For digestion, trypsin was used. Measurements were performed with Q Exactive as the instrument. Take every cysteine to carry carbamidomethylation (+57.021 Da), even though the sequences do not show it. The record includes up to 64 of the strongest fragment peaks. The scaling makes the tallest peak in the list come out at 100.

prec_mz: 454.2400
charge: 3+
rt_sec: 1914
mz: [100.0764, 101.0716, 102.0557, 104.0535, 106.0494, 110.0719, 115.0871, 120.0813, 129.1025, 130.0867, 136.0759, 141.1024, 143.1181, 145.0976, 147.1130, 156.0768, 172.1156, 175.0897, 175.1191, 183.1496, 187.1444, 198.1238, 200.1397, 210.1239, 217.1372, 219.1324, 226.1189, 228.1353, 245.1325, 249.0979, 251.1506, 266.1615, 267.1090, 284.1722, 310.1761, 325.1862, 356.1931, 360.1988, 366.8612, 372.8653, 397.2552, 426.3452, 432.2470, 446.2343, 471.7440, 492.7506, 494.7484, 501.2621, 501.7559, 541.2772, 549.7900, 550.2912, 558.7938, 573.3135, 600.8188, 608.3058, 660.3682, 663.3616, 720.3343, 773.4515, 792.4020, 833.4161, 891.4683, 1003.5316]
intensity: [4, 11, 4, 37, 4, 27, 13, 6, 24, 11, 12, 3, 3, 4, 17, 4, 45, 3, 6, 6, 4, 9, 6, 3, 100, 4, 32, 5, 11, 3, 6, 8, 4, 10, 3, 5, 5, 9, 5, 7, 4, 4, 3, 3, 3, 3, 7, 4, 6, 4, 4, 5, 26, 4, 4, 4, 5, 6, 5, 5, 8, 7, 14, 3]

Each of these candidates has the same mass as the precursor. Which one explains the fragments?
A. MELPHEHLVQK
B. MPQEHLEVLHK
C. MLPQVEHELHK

The answer is C. Matched b and y ions: 1 for A, 3 for B and 9 for C.

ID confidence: 99%
Ion assignments: 101.0716 Imm-Q; 102.0557 Imm-E; 104.0535 Imm-M; 110.0719 Imm-H; 129.1025 y1-H2O; 130.0867 y1-NH3; 147.1130 y1; 198.1238 int(PQ-CO); 200.1397 int(QV-CO); 217.1372 a2; 226.1189 int(PQ); 228.1353 int(QV); 245.1325 b2; 249.0979 int(EH-H2O); 251.1506 int(LH); 266.1615 y2-H2O; 267.1090 int(EH); 284.1722 y2; 325.1862 int(PQV); 372.8653 y9+++; 397.2552 y3; 446.2343 y7++; 501.2621 y8-H2O++; 501.7559 y8-NH3++; 549.7900 y9-H2O++; 550.2912 y9-H2O++ isotope; 558.7938 y9++; 663.3616 y5; 720.3343 int(PQVEHE); 792.4020 y6; 891.4683 y7